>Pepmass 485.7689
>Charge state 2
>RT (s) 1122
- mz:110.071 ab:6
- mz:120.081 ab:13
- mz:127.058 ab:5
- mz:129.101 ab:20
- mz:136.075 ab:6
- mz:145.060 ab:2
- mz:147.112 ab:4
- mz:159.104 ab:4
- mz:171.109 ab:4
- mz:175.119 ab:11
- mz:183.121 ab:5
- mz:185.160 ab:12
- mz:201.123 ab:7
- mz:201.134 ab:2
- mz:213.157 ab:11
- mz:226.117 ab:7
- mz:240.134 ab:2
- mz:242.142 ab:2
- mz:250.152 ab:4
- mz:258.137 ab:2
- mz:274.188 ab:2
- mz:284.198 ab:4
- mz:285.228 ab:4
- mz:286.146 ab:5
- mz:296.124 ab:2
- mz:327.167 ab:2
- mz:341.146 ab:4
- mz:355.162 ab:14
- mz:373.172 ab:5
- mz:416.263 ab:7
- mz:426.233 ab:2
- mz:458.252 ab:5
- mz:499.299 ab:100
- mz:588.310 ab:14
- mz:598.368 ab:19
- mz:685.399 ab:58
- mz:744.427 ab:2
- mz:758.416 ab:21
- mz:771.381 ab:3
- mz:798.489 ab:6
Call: GDLSVPQVR
Match probability: 99%
Also possible: nothing close
Mods: none
Formula: C41H71N13O14
Theoretical neutral mass: 969.5243 Da
Share of listed intensity explained: 58%
Measured neutral mass: 969.523 Da
Peak labels: a2 = 145.06; y1 = 175.12; internal LS = 201.12; internal PQ = 226.12; y4^2 = 250.15; y2 = 274.19; b4-H2O = 355.16; b4 = 373.17; y4 = 499.30; y5 = 598.37; y6 = 685.40; y7 = 798.49

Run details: Peptides were produced with trypsin as the protease.